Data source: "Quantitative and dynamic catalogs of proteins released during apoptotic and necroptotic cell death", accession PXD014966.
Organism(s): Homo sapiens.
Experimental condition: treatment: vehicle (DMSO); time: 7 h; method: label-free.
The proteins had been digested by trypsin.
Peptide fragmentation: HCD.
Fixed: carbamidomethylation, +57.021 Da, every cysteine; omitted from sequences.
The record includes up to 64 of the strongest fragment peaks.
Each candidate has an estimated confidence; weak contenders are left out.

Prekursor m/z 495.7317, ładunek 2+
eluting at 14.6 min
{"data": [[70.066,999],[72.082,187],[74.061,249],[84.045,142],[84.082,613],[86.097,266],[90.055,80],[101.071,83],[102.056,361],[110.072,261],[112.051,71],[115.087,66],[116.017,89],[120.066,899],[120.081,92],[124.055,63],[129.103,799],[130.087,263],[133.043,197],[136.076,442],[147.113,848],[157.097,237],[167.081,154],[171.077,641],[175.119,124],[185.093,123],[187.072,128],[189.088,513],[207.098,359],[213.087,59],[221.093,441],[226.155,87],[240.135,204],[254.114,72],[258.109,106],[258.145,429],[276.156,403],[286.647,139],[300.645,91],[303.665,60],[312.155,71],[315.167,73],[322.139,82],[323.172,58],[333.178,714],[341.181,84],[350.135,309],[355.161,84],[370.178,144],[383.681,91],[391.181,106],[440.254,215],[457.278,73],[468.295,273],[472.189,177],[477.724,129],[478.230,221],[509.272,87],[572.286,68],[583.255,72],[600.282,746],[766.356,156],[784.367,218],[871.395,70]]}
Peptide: KPDVCPSST (secure, 99%)
Formula: C40H67N11O16S
Error: +0.1 ppm
Backbone bonds with an ion: 6 of 8
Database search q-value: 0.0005
Protein match: Gamma-interferon-inducible lysosomal thiol reductase (IFI30, P13284)
Residues: 233-241
Protein's organism: Homo sapiens
Peptide ends: one end was not made by the enzyme
Assigned peaks: imm P (70.066) | imm V (72.082) | imm T (74.061) | imm K-17 (84.082) | y1-18 (102.056) | y1 (120.066) | imm C(cam) (133.043) | y2-18 (189.088) | y2 (207.098) | b2 (226.155) | b5^2 (300.645) | int PDV (312.155) | b3-18 (323.172) | b3 (341.181) | b7-18^2 (383.681) | y4 (391.181) | b4 (440.254) | int PDVC (472.189) | a5 (572.286) | b5-17 (583.255) | b5 (600.282) | b7-18 (766.356) | b7 (784.367) | b8 (871.395)